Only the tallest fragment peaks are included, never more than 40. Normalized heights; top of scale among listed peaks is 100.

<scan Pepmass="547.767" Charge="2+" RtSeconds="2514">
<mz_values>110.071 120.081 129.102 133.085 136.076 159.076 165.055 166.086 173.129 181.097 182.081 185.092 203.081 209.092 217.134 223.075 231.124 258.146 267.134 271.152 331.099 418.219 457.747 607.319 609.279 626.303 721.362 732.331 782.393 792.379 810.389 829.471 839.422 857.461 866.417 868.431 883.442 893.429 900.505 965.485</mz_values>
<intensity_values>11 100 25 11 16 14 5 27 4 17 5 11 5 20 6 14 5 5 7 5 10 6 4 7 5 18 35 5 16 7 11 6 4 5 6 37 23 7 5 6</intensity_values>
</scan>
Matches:
1. EPFNRPSTF 99%
Modifications: none | Chemical formula: C50H71N13O15 | Calculated monoisotopic mass: 1093.5193 Da | Explained intensity: 54% | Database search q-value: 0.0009 | Neutral mass: 1093.519 Da | Order taken from the database: R5-S7
Fragment assignments:
ion	m/z
immonium F	120.081
y7	868.431
y6	721.362
y1	166.086
b2-H2O	209.092
b5-H2O	626.303
internal PS	185.092
b7-H2O	810.389
y5	607.319
y2	267.134
internal FNR	418.219
y8	965.485
internal NR	271.152

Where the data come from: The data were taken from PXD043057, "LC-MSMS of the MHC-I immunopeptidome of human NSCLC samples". Sample origin: Homo sapiens. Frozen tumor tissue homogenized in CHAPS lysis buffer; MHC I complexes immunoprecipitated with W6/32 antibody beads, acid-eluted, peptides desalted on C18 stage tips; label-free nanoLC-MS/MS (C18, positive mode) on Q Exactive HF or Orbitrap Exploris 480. Conditions of this sample: material: lung tumor tissue; clinical group: non-small cell lung carcinoma; extract: MHC class I immunoprecipitation (W6/32), eluted peptides. Enzyme field: none; sample not digested.